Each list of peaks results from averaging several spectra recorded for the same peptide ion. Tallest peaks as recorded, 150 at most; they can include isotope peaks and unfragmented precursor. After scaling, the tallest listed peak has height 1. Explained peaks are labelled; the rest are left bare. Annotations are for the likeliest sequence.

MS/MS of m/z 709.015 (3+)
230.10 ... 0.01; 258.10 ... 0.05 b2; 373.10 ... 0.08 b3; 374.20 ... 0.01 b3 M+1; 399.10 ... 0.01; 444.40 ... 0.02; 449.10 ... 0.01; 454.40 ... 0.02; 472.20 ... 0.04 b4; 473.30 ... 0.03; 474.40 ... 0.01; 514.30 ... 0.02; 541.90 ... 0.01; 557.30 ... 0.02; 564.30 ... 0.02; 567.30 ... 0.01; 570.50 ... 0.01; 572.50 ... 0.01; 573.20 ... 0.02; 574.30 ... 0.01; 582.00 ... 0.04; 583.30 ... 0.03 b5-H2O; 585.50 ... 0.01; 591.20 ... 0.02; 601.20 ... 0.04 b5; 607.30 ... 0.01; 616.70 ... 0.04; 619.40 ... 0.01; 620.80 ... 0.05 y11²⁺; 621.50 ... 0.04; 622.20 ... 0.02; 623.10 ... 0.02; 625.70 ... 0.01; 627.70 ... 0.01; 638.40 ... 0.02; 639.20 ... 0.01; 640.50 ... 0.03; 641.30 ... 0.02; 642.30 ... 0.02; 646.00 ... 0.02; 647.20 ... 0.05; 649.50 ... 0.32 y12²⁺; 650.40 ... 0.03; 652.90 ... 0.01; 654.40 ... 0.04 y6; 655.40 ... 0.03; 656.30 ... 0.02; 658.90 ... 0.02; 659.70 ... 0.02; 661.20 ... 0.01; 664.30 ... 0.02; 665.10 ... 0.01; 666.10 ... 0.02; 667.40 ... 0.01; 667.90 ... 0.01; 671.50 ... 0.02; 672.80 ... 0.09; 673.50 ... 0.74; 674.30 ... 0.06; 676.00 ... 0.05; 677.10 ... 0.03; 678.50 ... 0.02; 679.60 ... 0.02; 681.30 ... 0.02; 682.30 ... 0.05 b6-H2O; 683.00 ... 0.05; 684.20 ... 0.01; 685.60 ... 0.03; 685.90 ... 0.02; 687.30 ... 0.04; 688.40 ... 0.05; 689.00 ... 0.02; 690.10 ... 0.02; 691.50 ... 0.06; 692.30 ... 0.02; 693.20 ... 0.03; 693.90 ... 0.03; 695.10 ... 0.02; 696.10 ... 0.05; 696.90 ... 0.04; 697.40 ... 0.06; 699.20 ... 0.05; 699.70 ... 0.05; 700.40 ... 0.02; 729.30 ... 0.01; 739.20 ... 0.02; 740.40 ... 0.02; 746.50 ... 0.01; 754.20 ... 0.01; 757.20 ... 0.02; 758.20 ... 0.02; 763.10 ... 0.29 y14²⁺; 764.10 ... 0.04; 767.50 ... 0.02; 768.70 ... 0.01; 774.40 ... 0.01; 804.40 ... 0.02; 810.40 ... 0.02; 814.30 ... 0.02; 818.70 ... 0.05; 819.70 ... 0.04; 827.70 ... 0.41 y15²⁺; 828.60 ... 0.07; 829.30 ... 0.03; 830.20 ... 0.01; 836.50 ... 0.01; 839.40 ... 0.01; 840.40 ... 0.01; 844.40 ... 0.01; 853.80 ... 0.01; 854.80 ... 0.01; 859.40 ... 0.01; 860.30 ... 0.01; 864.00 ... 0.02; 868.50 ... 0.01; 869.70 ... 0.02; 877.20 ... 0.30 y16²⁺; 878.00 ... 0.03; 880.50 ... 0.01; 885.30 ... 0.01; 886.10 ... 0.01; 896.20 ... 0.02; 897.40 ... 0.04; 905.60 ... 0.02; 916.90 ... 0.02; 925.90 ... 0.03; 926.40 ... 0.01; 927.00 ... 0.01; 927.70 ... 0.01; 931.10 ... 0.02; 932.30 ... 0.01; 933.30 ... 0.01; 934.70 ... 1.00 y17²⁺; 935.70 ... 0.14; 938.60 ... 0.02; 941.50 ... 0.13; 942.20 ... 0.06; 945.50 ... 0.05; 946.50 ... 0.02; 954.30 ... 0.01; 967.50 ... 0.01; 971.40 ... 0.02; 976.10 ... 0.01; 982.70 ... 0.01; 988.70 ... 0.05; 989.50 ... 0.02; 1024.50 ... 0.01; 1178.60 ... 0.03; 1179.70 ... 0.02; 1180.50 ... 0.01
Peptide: AWDVEVQGSEQELSLHAAR
Probability: 0.99
Modified residues: none
Chemical formula: C91H141N27O32
Intensity explained: 40%
Bonds covered: 7 of 18
Species: Rattus norvegicus
Residues the ladder does not order: A1-W2, V6-Q7, S9-L13, S14-R19

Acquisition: The biological source of the sample is Rattus norvegicus. The fragments were produced by CID. Low-resolution MS/MS; allow 0.5 m/z on fragment masses.